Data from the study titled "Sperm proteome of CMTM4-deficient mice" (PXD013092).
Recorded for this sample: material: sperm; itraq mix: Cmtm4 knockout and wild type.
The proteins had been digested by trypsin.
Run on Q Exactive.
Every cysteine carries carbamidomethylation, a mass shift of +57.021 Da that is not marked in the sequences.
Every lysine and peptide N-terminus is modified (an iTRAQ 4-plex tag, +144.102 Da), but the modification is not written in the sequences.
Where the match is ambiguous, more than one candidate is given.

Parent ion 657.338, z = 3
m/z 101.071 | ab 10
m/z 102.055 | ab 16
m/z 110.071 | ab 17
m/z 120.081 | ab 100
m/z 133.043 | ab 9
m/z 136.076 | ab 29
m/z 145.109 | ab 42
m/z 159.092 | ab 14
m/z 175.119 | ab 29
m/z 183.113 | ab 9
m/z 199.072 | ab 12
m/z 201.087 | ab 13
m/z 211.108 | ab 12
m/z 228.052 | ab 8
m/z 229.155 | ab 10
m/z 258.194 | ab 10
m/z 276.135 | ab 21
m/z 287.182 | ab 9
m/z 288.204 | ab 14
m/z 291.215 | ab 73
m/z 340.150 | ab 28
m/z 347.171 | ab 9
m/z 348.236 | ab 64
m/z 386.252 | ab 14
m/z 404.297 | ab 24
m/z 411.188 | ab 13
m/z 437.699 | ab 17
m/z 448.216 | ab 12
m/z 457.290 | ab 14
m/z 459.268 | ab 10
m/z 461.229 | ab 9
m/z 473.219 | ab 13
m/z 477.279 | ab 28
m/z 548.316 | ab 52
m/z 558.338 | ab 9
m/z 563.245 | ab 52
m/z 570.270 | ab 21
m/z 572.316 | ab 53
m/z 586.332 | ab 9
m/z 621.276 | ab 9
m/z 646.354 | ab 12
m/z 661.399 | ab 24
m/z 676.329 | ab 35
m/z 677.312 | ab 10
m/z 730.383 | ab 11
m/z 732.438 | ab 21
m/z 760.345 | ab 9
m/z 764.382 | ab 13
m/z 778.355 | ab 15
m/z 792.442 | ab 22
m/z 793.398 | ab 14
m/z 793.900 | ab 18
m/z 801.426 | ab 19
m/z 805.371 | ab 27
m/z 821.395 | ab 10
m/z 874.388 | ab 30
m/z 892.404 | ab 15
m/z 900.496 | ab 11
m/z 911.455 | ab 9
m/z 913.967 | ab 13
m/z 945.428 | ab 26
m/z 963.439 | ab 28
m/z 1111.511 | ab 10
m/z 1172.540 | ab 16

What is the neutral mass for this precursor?
Taking the proton mass 1.00728 off the m/z and then multiplying by 3 gives 1968.992 Da.

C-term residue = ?
K = lysine.

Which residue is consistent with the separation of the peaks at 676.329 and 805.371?
A residue mass of 129.043, that of glutamate (E), matches the observed gap of 129.042.

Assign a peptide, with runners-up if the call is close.
TSDDIESAFQALAEGK, high, 99%

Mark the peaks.
291.215 y_1, 348.236 y_2, 477.279 y_3, 548.316 y_4, 661.399 y_5, 732.438 y_6, 448.216 b_3, 563.245 b_4, 676.329 b_5, 805.371 b_6, 892.404 b_7, 963.439 b_8, 459.268 y_3-H2O, 874.388 b_7-H2O, 945.428 b_8-H2O, 201.087 internal-AE, 276.135 internal-FQ, 347.171 internal-AFQ, 101.071 imm Q, 102.055 imm E, 120.081 imm F, 145.109 cleaved tag

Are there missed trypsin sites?
Zero.

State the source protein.
Spectrin alpha chain, erythrocytic 1 (Spta1, P08032), residues 2349 to 2364.

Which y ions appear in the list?
y1, y2, y3, y4, y5 and y6.

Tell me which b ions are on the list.
b3, b4, b5, b6, b7 and b8.